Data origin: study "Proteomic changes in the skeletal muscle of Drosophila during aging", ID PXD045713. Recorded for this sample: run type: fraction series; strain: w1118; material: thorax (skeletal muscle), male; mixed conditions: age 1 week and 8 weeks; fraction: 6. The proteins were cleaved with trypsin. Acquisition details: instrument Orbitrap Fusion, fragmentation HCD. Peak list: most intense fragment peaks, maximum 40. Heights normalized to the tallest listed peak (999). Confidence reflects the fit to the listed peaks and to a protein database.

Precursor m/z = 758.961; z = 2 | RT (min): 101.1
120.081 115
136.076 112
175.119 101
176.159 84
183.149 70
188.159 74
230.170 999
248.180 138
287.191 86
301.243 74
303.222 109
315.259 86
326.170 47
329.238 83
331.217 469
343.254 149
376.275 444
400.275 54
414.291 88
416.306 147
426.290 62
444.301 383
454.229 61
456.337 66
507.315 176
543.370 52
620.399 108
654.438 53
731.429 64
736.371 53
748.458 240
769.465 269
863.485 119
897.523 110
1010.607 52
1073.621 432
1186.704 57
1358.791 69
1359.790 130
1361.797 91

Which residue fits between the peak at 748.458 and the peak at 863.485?
The spacing of 115.027 matches aspartate (D), whose residue mass is 115.027.

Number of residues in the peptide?
9 residues.

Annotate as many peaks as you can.
376.28 [y1 +K[TMT6plex]], 507.32 [y2 +M], 620.40 [y3 +L], 748.46 [y4 +Q], 863.49 [y5 +D], 1073.62 [y7 +PL], 1186.70 [y8 +L], 331.22 [b1 +[TMT6plex]-T], 444.30 [b2 +L], 654.44 [b4 +PL], 769.47 [b5 +D], 897.52 [b6 +Q], 1010.61 [b7 +L], 731.43 [y4-NH3], 426.29 [b2-H2O], 303.22 [a1], 416.31 [a2], 326.17 [int. PLD], 454.23 [int. PLDQ], 230.17 [whole tag]

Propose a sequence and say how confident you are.
- [TMT6plex]-TLPLDQLMK[TMT6plex] | 99%

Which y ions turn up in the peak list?
y1, y2, y3, y4, y5, y7 and y8.

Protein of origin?
Secretory 24AB, isoform A (Sec24AB, A1Z813), residues 1014 to 1022 (other genes whose proteins hold it: 1).

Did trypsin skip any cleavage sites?
Count: 0.